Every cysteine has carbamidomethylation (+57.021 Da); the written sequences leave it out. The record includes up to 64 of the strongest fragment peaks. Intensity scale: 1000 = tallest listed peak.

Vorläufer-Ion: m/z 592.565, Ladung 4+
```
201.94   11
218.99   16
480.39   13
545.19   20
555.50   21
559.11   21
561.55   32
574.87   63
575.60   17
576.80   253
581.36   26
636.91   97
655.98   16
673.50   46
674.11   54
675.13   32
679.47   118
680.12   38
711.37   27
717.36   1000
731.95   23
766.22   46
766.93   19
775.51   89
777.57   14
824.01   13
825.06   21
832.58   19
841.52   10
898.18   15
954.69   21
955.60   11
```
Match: AM[+15.9949]LQLLQDKDTYSWLLKER
Probability correct: 99%
Modifications: oxidation on M2 | Molecular formula: C106H171N27O32S | Calculated monoisotopic mass: 2366.2304 Da | Backbone bonds with an ion: 6 of 18 | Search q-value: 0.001 | Protein's organism: Homo sapiens | Neutral mass: 2366.231 Da | Order not fixed by the main ion series: Q7-E18
Annotation: 561.55 is y13^3 | 954.69 is y15^2 | 636.91 is y15^3 | 679.47 is y16^3 | 717.36 is y17^3 | 766.22 is y18^3 | 731.95 is b18^3

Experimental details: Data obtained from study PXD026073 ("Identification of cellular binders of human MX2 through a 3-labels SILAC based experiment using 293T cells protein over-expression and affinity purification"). This one is from Homo sapiens. Experimental condition: strain: 293T; material: cell lysate; extract: streptavidin affinity purification. The protease here was trypsin. The mass spectrometer was LTQ Orbitrap Velos. The fragment scans are low resolution (about ±0.5 m/z).